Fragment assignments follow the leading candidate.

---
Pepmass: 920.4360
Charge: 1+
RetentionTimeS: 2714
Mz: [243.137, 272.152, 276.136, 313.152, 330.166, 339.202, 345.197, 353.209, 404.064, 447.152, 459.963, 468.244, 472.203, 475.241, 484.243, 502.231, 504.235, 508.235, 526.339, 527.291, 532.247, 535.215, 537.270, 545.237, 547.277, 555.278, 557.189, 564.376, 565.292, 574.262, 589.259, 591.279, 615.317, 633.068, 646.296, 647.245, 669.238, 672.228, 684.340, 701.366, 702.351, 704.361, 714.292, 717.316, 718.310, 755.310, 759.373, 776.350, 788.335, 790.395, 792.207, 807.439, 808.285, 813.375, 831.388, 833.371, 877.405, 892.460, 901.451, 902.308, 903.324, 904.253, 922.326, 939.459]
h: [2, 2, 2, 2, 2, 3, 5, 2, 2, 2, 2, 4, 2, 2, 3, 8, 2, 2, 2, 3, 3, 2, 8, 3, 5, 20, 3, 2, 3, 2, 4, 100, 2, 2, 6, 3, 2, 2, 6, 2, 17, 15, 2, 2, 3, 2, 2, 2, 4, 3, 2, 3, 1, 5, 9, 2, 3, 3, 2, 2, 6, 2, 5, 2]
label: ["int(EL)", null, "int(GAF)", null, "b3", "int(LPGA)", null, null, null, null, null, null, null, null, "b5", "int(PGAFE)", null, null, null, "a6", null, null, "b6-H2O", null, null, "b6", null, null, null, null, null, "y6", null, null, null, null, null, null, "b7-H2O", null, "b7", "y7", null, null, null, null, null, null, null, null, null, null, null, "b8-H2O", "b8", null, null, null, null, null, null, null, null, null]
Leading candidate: SELPGAFEA [very strong]
PTMs: none | Formula: C41H61N9O15 | Monoisotopic mass: 919.4287 Da | Share of listed intensity explained: 62% | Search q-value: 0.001 | From protein: Calpain small subunit 1 (CAPNS1, P04632) | Location: 192-200 | Observed mass: 919.429 Da | Order taken from the database: S1-E2, P4-G5

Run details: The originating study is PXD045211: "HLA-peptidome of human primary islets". The sample material stems from Homo sapiens. Sample conditions: material: pancreatic islets; clinical group: non-diabetic donor; treatment: none (untreated); extract: HLA class I-bound peptides (W6/32 immunoprecipitation). The peptides were analyzed without enzymatic digestion. Mass spectrometer used: timsTOF SCP.